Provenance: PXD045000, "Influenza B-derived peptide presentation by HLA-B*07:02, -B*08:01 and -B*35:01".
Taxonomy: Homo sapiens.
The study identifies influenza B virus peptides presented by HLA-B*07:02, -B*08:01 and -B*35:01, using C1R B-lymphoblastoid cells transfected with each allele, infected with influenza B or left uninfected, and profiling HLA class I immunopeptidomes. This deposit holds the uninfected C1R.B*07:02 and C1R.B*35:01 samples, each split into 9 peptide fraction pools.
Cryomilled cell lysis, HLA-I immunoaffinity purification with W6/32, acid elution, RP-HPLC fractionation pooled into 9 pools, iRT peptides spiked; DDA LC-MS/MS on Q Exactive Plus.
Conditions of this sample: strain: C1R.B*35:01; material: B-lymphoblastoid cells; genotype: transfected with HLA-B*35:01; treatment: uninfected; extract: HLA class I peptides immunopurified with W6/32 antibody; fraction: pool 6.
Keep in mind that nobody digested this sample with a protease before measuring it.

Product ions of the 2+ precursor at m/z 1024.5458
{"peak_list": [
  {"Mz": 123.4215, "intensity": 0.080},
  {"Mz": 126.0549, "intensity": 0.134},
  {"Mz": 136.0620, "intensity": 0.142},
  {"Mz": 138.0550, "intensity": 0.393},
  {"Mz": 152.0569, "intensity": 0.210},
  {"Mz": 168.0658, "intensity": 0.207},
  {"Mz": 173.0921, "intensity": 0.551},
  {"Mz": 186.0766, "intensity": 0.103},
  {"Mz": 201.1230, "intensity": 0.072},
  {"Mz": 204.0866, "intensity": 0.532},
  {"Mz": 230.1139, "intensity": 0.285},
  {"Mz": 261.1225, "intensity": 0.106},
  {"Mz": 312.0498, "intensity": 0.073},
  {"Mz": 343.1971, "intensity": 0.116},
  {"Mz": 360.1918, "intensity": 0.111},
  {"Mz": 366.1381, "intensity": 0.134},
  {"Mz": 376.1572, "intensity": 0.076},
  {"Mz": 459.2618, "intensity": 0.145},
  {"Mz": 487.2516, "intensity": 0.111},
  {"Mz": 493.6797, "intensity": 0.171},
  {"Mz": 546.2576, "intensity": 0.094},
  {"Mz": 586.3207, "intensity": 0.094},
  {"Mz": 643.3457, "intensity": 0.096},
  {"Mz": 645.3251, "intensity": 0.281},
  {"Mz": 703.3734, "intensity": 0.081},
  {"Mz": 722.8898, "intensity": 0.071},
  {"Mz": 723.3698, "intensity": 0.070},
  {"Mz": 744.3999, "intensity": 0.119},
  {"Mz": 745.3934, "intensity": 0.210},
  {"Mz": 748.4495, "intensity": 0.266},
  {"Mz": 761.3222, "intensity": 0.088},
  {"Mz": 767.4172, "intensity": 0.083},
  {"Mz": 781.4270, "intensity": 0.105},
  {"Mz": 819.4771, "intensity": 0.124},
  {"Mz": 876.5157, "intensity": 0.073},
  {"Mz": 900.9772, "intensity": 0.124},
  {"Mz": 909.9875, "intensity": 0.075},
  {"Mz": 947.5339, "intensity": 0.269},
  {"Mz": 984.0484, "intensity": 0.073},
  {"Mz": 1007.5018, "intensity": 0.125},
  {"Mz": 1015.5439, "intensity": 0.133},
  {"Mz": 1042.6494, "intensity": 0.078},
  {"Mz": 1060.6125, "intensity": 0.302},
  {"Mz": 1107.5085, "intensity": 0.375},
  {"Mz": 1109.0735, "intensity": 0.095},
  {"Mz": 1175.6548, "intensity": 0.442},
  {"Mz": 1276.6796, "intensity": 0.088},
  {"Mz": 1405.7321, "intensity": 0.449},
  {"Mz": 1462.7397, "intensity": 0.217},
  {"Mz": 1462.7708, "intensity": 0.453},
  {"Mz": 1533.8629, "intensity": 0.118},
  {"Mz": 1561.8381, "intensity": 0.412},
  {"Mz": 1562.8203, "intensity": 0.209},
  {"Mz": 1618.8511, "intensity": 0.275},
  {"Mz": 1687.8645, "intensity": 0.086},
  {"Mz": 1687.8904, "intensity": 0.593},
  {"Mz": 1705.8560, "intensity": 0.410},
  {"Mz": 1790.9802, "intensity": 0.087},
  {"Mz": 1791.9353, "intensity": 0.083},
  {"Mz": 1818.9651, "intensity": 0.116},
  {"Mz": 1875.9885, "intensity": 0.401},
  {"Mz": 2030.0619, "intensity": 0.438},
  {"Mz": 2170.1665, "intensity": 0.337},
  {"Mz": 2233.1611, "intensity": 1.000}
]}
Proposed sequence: APGPGRLVAQLDTEGVGSLGPG [99%]
Molecular formula: C88H146N26O30; Intensity explained: 46%; Bond coverage: 13 of 21; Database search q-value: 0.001; Source protein: Immunoglobulin superfamily member 8 (IGSF8, Q969P0); Species: Homo sapiens
Annotated peaks: 173.0921 = y2, 201.1230 = int. SL, 230.1139 = y3, 343.1971 = y4, 487.2516 = y6, 586.3207 = y7, 643.3457 = y8, 703.3734 = b14^2, 722.8898 = b15-18^2, 723.3698 = b15-17^2, 748.4495 = b8, 781.4270 = b16^2, 819.4771 = b9, 900.9772 = b19-18^2, 909.9875 = b19^2, 947.5339 = b10, 1015.5439 = parent-18^2, 1060.6125 = b11, 1175.6548 = b12, 1276.6796 = b13, 1405.7321 = b14, 1462.7708 = b15, 1561.8381 = b16, 1618.8511 = b17, 1687.8645 = b18-18, 1705.8560 = b18, 1790.9802 = a19, 1818.9651 = b19, 1875.9885 = b20